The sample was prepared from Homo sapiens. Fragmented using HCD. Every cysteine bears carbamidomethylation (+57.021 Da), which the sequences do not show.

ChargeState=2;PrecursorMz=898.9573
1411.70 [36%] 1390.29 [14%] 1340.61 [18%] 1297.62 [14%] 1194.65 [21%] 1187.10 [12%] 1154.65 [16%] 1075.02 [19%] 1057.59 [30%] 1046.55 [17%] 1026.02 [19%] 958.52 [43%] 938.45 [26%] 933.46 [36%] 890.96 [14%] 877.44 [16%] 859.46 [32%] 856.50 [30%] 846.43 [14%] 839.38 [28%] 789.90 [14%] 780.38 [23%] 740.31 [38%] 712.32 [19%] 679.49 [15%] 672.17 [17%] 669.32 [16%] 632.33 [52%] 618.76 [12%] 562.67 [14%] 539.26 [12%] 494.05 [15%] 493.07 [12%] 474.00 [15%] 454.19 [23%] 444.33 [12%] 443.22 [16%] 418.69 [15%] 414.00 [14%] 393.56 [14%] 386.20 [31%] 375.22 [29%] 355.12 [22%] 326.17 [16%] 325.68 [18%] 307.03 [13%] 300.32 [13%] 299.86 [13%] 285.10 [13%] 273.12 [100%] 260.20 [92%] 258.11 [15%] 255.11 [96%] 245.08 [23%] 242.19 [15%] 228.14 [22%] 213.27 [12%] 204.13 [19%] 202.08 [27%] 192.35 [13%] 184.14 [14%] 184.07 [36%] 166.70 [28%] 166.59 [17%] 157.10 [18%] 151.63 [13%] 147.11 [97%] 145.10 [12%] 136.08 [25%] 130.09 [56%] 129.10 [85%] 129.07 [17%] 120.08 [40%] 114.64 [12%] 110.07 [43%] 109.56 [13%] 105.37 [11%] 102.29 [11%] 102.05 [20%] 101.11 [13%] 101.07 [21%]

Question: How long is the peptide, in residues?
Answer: It has 17 residues.

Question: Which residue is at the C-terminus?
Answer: Lysine (K)

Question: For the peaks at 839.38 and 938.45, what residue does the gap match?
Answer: The peaks are 99.07 apart, matching valine (V) with residue mass 99.07.

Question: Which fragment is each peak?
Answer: y1 = 147.11, y2 = 260.20, y3 = 375.22, y6 = 632.33, y8 = 859.46, y9 = 958.52, y10 = 1057.59, y11 = 1194.65, y13 = 1411.70, b2 = 202.08, b3 = 273.12, b4 = 386.20, b5 = 443.22, b7 = 740.31, b8 = 839.38, b9 = 938.45, y1-H2O = 129.10, y1-NH3 = 130.09, y2-H2O = 242.19, y15-NH3^2 = 789.90, b2-H2O = 184.07, b3-H2O = 255.11, a7 = 712.32, int GA-CO = 101.07, int GA = 129.07, int NI = 228.14, int ED = 245.08, int GAE = 258.11, int GCH = 355.12, int GCHV = 454.19, imm(E) = 102.05, imm(H) = 110.07

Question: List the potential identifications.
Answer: [+43.0058]-ASAIGCHVVNIGAEDLK (99%)